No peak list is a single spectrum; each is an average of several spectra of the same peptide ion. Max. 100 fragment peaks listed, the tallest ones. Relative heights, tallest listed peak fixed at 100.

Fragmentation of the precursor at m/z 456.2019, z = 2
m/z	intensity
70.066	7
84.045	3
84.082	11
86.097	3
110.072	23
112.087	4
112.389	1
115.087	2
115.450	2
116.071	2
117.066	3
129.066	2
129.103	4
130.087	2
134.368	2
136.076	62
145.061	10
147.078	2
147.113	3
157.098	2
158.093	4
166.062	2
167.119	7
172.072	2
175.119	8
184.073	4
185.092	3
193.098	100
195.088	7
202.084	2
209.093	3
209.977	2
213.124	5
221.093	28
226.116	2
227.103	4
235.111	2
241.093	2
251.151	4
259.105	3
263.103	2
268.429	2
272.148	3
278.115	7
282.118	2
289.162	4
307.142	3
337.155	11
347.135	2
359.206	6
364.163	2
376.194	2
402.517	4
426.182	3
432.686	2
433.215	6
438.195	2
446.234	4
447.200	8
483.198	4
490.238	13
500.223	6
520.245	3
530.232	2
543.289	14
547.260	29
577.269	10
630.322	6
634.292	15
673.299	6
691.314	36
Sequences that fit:
1) GYGSGGGSGGR, probability 99%
Elemental formula: C35H54N14O15 | Share of listed intensity explained: 66% | Bond coverage: 8 of 10
Matched peaks: imm. R-17 at 112.087, int(GS-28) at 117.066, imm. Y at 136.076, int(GS) at 145.061, y1-17 at 158.093, int(GGG) at 172.072, y1 at 175.119, int(GSG-18) at 184.073, a2 at 193.098, int(GSG) at 202.084, b2 at 221.093, int(GSGG) at 259.105, b3 at 278.115, y3 at 289.162, y9-18^2 at 337.155, b4-18 at 347.135, y4 at 376.194, y5 at 433.215, parent-18^2 at 447.200, y6 at 490.238, y7-17 at 530.232, y7 at 547.260, y8 at 634.292, y9-18 at 673.299, y9 at 691.314

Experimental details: The sample analysed here came from Homo sapiens. Fragmentation technique: HCD.